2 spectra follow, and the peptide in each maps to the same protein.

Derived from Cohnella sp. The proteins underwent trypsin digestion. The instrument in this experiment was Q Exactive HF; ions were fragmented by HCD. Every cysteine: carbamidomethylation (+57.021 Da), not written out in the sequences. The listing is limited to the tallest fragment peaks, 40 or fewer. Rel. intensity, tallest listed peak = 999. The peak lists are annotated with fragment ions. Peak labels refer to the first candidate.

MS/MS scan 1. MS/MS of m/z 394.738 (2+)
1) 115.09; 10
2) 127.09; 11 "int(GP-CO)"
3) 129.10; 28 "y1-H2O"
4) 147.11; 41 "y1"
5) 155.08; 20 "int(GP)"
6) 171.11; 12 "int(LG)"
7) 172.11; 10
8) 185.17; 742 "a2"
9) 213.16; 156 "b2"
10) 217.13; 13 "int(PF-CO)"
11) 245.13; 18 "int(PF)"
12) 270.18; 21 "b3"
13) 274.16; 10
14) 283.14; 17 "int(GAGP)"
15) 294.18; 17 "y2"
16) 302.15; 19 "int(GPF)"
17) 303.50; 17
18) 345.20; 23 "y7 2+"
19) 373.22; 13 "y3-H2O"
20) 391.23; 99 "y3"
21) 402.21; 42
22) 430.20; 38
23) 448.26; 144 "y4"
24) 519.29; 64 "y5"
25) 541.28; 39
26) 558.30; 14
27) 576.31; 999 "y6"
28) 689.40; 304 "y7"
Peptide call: VLGAGPFK (secure)

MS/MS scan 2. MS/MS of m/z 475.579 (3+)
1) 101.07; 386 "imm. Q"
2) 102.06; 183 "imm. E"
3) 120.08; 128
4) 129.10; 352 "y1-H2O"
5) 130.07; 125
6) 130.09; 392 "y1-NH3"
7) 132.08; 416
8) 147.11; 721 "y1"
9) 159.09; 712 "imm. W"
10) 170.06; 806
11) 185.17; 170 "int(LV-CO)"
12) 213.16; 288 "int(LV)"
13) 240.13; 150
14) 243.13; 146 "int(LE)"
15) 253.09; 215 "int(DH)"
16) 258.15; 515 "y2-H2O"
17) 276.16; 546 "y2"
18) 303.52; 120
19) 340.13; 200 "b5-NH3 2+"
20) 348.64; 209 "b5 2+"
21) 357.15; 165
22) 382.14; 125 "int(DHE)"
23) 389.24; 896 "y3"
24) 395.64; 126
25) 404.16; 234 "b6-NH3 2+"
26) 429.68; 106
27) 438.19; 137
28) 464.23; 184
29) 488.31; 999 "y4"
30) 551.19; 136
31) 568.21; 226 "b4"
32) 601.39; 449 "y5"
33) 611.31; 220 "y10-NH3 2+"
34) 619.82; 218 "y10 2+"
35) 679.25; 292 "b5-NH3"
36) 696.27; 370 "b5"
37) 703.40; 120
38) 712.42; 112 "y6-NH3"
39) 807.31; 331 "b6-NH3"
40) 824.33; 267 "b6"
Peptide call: WDHEQQLVLEK (secure)

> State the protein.
Peptide ABC transporter substrate-binding protein (KB449_21935, A0ABT6TL90, Cohnella hashimotonis).

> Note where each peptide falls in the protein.
VLGAGPFK (234-241), WDHEQQLVLEK (245-255).

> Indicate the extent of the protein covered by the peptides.
Residues covered: 19; residues in the protein: 565; coverage: 3%.